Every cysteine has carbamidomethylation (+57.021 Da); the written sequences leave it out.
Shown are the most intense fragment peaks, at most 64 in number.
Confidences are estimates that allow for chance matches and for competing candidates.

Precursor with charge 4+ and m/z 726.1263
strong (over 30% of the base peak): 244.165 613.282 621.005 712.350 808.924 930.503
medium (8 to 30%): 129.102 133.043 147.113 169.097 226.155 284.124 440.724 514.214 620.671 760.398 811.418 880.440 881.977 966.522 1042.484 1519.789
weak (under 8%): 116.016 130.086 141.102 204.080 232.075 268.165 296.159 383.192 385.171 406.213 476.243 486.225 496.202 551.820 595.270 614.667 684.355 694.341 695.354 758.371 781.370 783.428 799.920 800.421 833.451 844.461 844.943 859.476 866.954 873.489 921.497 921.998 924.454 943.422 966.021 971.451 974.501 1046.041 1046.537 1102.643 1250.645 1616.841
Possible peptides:
- VPADTEVVCAPPTAYIDFARQKLDPK	highly likely
PTMs: only the fixed ones
Calculated mass: 2900.4742 Da
Precursor mass error: +0.6 ppm
Matched intensity: 72%
Protein: Triosephosphate isomerase (TPI1, P60174)
Protein positions: 34-59
Measured neutral mass: 2900.476 Da
Fragment matches:
* 147.113 = y(1)
* 244.165 = y(2)
* 1102.643 = y(9)
* 551.820 = y(9)(2+)
* 833.451 = y(14)(2+)
* 881.977 = y(15)(2+)
* 930.503 = y(16)(2+)
* 620.671 = y(16)(3+)
* 966.021 = y(17)(2+)
* 1046.041 = y(18)(2+)
* 268.165 = b(3)
* 383.192 = b(4)
* 613.282 = b(6)
* 712.350 = b(7)
* 811.418 = b(8)
* 971.451 = b(9)
* 1042.484 = b(10)
* 129.102 = y(1)-H2O
* 130.086 = y(1)-NH3
* 226.155 = y(2)-H2O
* 921.497 = y(16)-H2O(2+)
* 921.998 = y(16)-NH3(2+)
* 595.270 = b(6)-H2O
* 694.341 = b(7)-H2O
* 684.355 = a(7)
* 783.428 = a(8)
* 141.102 = int(PA-CO)
* 169.097 = int(PA)
* 204.080 = int(CA-CO)
* 232.075 = int(CA)
* 284.124 = int(PAD)
* 296.159 = int(PPT)
* 385.171 = int(PADT)
* 514.214 = int(PADTE)
* 133.043 = imm C(cam)
* 621.005 = y(16)(3+) isotope
* 966.522 = y(17)(2+) isotope
* 1046.537 = y(18)(2+) isotope

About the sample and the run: The sample is from Homo sapiens. The protease here was trypsin. Ions fragmented via HCD.